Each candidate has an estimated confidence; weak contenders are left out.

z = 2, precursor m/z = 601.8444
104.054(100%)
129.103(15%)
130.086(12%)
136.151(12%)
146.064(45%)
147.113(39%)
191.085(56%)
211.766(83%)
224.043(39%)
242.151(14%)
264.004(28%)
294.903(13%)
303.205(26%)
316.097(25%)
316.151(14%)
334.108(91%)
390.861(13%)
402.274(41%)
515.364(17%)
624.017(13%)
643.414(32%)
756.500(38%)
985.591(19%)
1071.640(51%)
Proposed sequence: MSDLLQIVGVK
Reliability: secure
Mods: none; Chemical formula: C53H95N13O16S; Calculated mass: 1201.6740 Da; Mass error: +0.2 ppm; Species: Bacillus subtilis; Precursor neutral mass: 1201.674 Da
Fragment matches:
104.054 → Imm-M
129.103 → y1-H2O
130.086 → y1-NH3
147.113 → y1
191.085 → a2
242.151 → int. LQ
303.205 → y3
316.097 → b3-H2O
316.151 → int. SDL
334.108 → b3
402.274 → y4
515.364 → y5
643.414 → y6
756.500 → y7
1071.640 → y10

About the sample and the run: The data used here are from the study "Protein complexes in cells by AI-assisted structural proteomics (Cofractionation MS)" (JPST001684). Species sampled: Bacillus subtilis subsp. subtilis str. 168. The study maps protein–protein interactions in Bacillus subtilis by combining in-cell crosslinking MS, co-fractionation MS and AlphaFold-Multimer structure prediction. In this co-fractionation dataset, lysates of cells crosslinked in vivo with DSSO and of untreated cells (three replicates each) were separated by size exclusion chromatography and fractions analysed by label-free LC-MS/MS to compare co-elution profiles. Protease for the digest: trypsin. Mass spectrometer: Q Exactive.